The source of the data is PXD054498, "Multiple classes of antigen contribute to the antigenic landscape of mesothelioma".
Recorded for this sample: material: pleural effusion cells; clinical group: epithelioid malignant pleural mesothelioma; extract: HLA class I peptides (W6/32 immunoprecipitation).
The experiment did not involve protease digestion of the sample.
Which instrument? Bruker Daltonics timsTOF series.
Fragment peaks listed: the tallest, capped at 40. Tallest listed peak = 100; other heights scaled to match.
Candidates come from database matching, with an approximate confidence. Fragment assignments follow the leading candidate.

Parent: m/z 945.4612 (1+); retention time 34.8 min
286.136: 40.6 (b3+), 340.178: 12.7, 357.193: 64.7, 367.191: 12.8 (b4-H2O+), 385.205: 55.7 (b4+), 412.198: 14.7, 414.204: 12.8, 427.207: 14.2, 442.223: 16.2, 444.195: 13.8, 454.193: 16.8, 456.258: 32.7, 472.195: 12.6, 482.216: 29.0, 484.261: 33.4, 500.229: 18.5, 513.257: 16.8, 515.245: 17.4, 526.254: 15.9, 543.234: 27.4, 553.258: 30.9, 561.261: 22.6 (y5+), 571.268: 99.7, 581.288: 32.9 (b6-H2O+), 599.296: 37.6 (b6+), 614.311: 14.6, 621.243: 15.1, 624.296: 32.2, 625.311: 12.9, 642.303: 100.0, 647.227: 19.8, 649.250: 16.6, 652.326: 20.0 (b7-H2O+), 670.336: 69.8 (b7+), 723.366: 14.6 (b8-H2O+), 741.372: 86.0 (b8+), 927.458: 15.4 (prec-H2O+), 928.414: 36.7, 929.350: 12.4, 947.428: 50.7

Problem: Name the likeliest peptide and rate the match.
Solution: {"VEGVVDAAW": "99%"}

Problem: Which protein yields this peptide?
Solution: Aldehyde dehydrogenase family 16 member A1 (ALDH16A1, Q8IZ83), residues 291 to 299.